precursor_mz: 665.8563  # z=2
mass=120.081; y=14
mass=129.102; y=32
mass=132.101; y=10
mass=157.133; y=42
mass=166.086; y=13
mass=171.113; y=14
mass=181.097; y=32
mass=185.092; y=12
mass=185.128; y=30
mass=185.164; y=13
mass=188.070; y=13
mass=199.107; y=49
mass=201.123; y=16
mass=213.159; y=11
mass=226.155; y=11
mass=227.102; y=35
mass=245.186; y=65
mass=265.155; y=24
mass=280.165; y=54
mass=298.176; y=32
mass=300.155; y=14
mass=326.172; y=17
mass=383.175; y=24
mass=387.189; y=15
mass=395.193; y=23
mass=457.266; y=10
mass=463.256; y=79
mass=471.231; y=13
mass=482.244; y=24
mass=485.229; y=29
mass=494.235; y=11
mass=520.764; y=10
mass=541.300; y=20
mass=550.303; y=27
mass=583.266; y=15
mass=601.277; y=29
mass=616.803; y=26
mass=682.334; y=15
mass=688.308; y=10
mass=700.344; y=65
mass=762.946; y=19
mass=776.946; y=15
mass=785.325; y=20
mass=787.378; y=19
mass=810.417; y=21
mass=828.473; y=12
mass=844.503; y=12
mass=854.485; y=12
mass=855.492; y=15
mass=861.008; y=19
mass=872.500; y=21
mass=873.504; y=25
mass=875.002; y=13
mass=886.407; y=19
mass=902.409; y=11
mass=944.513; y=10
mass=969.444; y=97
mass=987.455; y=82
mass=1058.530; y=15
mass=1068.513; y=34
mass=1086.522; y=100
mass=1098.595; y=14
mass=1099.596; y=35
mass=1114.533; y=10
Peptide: ALDSPKGC(+57.02)GTVLL, firm
Modified residues: carbamidomethylation on C8; Calculated monoisotopic mass: 1329.6962 Da; Backbone bonds with an ion: 7 of 12; Stretches of unproven order: A1-L2, P5-G9
Annotated peaks:
132.10	y1
245.19	y2
185.13	b2
300.16	b3
387.19	b4
886.41	b9
987.46	b10
494.24	b10^2
1086.52	b11
969.44	b10-H2O
485.23	b10-H2O^2
1068.51	b11-H2O
157.13	a2
1058.53	a11
601.28	int. PKGC(+57.02)GT

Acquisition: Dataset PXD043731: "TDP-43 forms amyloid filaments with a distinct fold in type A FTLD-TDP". The biological material was derived from Homo sapiens. Cleavage enzyme: chymotrypsin. Spectra were acquired by HCD fragmentation; the instrument was Orbitrap Eclipse.